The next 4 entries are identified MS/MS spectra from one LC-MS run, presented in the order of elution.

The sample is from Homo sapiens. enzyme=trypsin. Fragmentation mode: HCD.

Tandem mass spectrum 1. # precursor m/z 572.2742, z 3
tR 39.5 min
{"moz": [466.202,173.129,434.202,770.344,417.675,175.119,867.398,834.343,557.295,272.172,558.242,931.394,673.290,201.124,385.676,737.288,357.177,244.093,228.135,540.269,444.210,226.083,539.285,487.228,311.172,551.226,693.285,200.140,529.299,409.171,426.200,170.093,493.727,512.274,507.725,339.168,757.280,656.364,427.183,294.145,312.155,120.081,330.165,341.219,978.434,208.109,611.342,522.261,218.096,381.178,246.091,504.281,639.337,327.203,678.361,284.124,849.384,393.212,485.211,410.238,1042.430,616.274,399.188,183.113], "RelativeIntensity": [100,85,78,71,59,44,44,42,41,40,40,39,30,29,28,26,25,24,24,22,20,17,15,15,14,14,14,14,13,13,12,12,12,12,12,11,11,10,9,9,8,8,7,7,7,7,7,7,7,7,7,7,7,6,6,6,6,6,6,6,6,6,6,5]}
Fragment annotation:
175.119  y1+ +R
551.226  y4+ +M[Oxidation]ND
737.288  y6+ +GE
834.343  y7+ +P
417.675  y7++
931.394  y8+ +P
466.202  y8++
201.124  b2+ +SL
330.165  b3+ +E
444.210  b4+ +N
557.295  b5+ +I
656.364  b6+ +V
487.228  y4-CH4SO+
616.274  y5-CH4SO+
673.290  y6-CH4SO+
770.344  y7-CH4SO+
385.676  y7-CH4SO++
867.398  y8-CH4SO+
434.202  y8-CH4SO++
1042.430  y9-NH3+
183.113  b2-H2O+
312.155  b3-H2O+
426.200  b4-H2O+
427.183  b4-NH3+
539.285  b5-H2O+
540.269  b5-NH3+
639.337  b6-NH3+
173.129  a2+
529.299  a5+
200.140  int(NI-CO)
226.083  int(EN-H2O)
228.135  int(NI)
244.093  int(EN)
284.124  int(PGE)
327.203  int(NIV)
339.168  int(LEN-H2O)
341.219  int(IVQ)
357.177  int(LEN)
381.178  int(PPGE)
Likeliest peptide: SLENIVQPPGEM[Oxidation]NDR, probability 99%
Mods: oxidation on M12 | Error: +0.9 ppm | Share of listed intensity explained: 78%

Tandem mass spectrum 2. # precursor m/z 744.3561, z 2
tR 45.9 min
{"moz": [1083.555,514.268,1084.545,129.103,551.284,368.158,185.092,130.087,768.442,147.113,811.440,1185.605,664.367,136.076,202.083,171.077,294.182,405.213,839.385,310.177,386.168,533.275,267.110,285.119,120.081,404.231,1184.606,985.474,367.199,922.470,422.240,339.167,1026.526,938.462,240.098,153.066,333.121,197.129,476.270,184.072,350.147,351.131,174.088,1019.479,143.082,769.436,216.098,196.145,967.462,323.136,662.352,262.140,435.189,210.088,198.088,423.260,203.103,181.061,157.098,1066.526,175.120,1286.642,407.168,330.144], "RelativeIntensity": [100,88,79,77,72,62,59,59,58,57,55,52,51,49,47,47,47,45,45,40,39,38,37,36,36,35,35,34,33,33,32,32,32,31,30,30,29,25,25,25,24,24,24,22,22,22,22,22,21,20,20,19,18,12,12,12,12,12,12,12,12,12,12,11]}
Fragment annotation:
147.113  y1+ +K
294.182  y2+ +F
422.240  y3+ +Q
551.284  y4+ +E
664.367  y5+ +L
811.440  y6+ +F
1026.526  y8+ +SQ
1083.555  y9+ +G
1184.606  y10+ +T
202.083  b3+ +GGS
129.103  y1-H2O+
130.087  y1-NH3+
404.231  y3-H2O+
405.213  y3-NH3+
533.275  y4-H2O+
922.470  y7-NH3+
1066.526  y9-NH3+
184.072  b3-H2O+
285.119  b4-H2O+
386.168  b5-H2O+
174.088  a3+
120.081  imm. F
1185.605  y10+ isotope
Likeliest peptide: GGSTTGSQFLEQFK as its M+1 isotope, probability 85%; else anything else, probability 15%
Mods: none | Share of listed intensity explained: 46%

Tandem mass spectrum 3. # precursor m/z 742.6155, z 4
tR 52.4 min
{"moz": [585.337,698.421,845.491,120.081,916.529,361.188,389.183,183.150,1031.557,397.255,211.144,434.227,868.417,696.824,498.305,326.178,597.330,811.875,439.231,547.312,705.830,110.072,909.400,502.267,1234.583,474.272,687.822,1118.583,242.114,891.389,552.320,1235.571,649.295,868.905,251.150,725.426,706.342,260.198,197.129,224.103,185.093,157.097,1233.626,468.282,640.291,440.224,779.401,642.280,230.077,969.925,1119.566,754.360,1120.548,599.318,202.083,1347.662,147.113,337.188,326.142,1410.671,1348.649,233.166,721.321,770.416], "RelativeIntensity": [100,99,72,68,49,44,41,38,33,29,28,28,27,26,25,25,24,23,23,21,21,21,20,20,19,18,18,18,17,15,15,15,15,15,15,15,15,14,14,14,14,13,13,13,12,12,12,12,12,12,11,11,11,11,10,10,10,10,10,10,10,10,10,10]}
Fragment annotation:
147.113  y1+ +K
260.198  y2+ +L
397.255  y3+ +H
498.305  y4+ +T
585.337  y5+ +S
698.421  y6+ +L
845.491  y7+ +F
916.529  y8+ +A
1031.557  y9+ +D
1118.583  y10+ +S
1347.662  y12+ +DN
779.401  y14++ +PL
211.144  b2+ +IP
502.267  b5+ +SGF
599.318  b6+ +P
1410.671  b13+
705.830  b13++
754.360  b14++ +P
868.417  b16++ +LD
1235.571  b23++
337.188  b4-H2O+
696.824  b13-H2O++
183.150  a2+
474.272  a5+
157.097  int(PS-CO)
185.093  int(PS)
202.083  int(NS)
224.103  int(PSG-H2O)
230.077  int(DN)
242.114  int(PSG)
251.150  int(HL)
389.183  int(PSGF)
439.231  int(LSTH)
721.321  int(PIEDHE)
110.072  imm. H
120.081  imm. F
Likeliest peptide: IPSGFPIEDHETSPLDNSDAFLSTHLK, probability 99%
Mods: none | Error: +1.0 ppm | Share of listed intensity explained: 68%

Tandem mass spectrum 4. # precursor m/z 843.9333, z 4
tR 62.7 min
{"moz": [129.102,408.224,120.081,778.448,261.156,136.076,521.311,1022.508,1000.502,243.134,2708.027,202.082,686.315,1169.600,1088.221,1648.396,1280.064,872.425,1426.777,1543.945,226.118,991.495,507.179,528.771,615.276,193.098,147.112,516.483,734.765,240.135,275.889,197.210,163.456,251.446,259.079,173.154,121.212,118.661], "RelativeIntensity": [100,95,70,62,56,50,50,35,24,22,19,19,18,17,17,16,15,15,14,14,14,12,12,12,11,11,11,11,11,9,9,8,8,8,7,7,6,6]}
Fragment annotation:
147.112  y1+ +K
261.156  y2+ +N
408.224  y3+ +F
521.311  y4+ +I
778.448  y7+ +GSI
1022.508  y9+ +DE
1169.600  y10+ +F
1000.502  b10+
1426.777  b14+
129.102  y1-H2O+
202.082  int(NS)
243.134  int(LE)
615.276  int(PPTFGD)
120.081  imm. F
136.076  imm. Y
Likeliest peptide: KPPTFGDASVIALELLNSGYEFDEGSIIFNK as its M+1 isotope, probability 90%
Mods: none | Share of listed intensity explained: 71%